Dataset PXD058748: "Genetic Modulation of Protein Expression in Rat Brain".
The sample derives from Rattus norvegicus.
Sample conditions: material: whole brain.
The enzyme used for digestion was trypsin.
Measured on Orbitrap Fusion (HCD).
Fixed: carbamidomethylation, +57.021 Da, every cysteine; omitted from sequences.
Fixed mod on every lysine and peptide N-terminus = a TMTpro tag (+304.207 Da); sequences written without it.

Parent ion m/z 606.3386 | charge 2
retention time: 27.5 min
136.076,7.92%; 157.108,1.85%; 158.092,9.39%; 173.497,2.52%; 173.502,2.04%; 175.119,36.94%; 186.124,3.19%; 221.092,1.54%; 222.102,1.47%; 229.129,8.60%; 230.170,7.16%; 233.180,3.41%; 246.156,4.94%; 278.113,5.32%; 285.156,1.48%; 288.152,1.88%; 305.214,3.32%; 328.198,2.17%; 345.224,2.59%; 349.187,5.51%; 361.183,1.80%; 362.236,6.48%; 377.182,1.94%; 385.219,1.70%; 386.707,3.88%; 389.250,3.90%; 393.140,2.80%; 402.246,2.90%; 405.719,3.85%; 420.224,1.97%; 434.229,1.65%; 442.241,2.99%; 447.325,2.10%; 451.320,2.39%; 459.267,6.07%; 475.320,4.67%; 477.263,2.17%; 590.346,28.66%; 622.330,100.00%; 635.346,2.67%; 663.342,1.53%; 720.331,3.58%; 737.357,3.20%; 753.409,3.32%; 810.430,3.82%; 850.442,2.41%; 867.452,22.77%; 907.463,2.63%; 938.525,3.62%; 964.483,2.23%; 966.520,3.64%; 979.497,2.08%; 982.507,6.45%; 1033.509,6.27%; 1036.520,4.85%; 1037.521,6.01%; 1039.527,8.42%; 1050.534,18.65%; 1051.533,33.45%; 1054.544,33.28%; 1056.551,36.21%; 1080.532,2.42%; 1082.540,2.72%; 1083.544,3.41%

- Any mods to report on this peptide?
  No.

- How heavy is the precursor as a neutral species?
  First m/z − 1.00728, then × 2: 1210.663 Da.

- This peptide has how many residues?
  Its length is 9 residues.

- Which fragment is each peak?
  136.08 immonium Y; 157.11 y1-H2O; 158.09 y1-NH3; 175.12 y1; 221.09 YG internal; 229.13 y2-NH3; 246.16 y2; 278.11 YGG internal; 285.16 GGVA internal; 305.21 cleaved tag; 328.20 y3-NH3; 345.22 y3; 362.24 b1; 377.18 YGGV internal; 385.22 y4-NH3; 393.14 DYGG internal; 402.25 y4; 442.24 y5-NH3; 447.33 a2; 459.27 y5; 475.32 b2; 590.35 b3; 622.33 y6; 720.33 y7-NH3; 737.36 y7; 753.41 b4; 810.43 b5; 850.44 y8; 867.45 b6; 938.53 a7; 966.52 b7

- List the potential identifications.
    GLDYGGVAR (0.99)

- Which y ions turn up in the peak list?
  y1, y2, y3, y4, y5, y6, y7 and y8.

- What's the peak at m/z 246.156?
  Peak at m/z 246.156, assigned y2: the last 2 residues (AR), charge 1+.

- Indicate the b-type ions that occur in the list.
  b1, b2, b3, b4, b5, b6 and b7.